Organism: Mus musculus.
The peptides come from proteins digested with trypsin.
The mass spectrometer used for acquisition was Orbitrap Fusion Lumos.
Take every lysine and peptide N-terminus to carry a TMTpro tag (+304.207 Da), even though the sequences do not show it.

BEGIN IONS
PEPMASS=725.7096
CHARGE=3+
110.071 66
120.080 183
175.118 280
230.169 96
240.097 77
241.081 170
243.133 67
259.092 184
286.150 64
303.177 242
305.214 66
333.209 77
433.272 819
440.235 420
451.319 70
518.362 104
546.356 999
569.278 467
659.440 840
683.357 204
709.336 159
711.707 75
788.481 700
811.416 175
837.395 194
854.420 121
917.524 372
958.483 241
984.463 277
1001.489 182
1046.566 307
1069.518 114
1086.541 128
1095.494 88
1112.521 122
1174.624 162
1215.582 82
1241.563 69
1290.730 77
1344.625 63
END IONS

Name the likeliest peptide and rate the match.
QILEEEQFQR[Deamidated]EHQR
P(correct): 99%
Other possibilities: none close

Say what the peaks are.
H immonium 110.071 | F immonium 120.080 | y1 175.118 | int. EE-H2O 241.081 | int. LE 243.133 | int. EE 259.092 | y2-NH3 286.150 | y2 303.177 | intact tag 305.214 | b1 433.272 | y3 440.235 | a2 518.362 | b2 546.356 | y4 569.278 | b3 659.440 | y5-NH3 709.336 | b4 788.481 | y6-NH3 837.395 | y6 854.420 | b5 917.524 | y7-NH3 984.463 | y7 1001.489 | b6 1046.566 | y8-NH3 1112.521 | b7 1174.624 | y9-NH3 1241.563